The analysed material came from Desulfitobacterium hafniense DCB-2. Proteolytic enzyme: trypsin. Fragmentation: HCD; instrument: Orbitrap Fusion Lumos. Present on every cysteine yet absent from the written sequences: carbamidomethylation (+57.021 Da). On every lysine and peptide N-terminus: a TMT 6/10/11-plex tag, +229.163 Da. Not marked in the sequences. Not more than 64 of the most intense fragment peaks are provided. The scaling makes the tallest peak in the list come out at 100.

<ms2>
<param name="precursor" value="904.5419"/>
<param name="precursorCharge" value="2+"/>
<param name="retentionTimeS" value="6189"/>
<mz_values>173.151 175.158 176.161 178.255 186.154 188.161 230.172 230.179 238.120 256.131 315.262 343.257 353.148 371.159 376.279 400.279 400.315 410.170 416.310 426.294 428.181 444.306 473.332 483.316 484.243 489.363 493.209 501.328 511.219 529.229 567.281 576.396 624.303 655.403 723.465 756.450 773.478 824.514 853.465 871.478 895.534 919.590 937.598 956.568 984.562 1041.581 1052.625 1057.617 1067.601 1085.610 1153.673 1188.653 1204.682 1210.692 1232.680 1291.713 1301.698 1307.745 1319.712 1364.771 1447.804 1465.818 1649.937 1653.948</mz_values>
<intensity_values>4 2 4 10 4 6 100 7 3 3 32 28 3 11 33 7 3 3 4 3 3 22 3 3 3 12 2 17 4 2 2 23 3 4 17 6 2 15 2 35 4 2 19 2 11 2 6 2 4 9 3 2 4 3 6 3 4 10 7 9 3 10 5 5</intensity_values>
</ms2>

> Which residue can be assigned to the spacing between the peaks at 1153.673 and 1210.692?
Observed 57.019, residue mass 57.021, matched to glycine (G).

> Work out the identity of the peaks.
230.172 tag ion
238.120 int TGP-H2O
256.131 int TGP
315.262 a1
343.257 b1
371.159 int PGTD
376.279 y1
416.310 a2
426.294 b2-H2O
444.306 b2
473.332 a3
483.316 b3-H2O
484.243 int PGTDL
489.363 y2
501.328 b3
576.396 y3
655.403 b5
723.465 y4
756.450 b6
824.514 y5
853.465 b7-H2O
871.478 b7
895.534 precursor-H2O^2+
919.590 y6-H2O
937.598 y6
956.568 a8
984.562 b8
1052.625 y7
1057.617 a9
1067.601 b9-H2O
1085.610 b9
1153.673 y8
1204.682 a10
1210.692 y9
1232.680 b10
1291.713 a11
1301.698 b11-H2O
1307.745 y10
1319.712 b11
1364.771 y11
1447.804 y12-H2O
1465.818 y12

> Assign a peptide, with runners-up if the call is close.
1. ITGPGTDLTFSIK: 0.99

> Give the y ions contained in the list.
y1, y2, y3, y4, y5, y6, y7, y8, y9, y10, y11 and y12.